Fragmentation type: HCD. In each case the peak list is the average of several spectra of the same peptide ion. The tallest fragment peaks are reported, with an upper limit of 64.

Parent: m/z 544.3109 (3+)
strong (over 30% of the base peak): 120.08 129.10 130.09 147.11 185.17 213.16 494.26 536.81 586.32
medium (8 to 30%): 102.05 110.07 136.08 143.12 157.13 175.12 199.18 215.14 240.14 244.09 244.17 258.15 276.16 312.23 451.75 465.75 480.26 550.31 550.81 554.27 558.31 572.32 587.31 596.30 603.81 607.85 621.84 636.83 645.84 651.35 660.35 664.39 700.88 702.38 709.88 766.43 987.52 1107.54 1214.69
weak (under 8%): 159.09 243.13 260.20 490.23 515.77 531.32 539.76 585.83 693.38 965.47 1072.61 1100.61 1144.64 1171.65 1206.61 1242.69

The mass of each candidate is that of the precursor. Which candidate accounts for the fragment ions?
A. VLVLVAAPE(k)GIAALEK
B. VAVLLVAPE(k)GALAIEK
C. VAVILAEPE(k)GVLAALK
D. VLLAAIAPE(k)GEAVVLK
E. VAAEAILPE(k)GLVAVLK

A. A count of matched b and y ions gives 17 for A, 7 for B, 3 for C, 5 for D and 3 for E.

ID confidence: very strong, 99%
Assignments: 147.11 is y1 +K; 276.16 is y2 +E; 531.32 is y5 +AAL; 965.47 is y9; 1107.54 is y11 +AA; 554.27 is y11++; 1206.61 is y12 +V; 603.81 is y12++; 660.35 is y13++ +L; 709.88 is y14++ +V; 766.43 is y15++ +L; 213.16 is b2 +VL; 312.23 is b3 +V; 987.52 is b10; 1100.61 is b11 +I; 1171.65 is b12 +A; 1242.69 is b13 +A; 129.10 is y1-H2O; 130.09 is y1-NH3; 258.15 is y2-H2O; 651.35 is y13-H2O++; 700.88 is y14-H2O++; 185.17 is a2; 1072.61 is a11; 1214.69 is a13; 215.14 is internal LE-CO; 240.14 is internal AAP; 243.13 is internal LE; 102.05 is imm(E)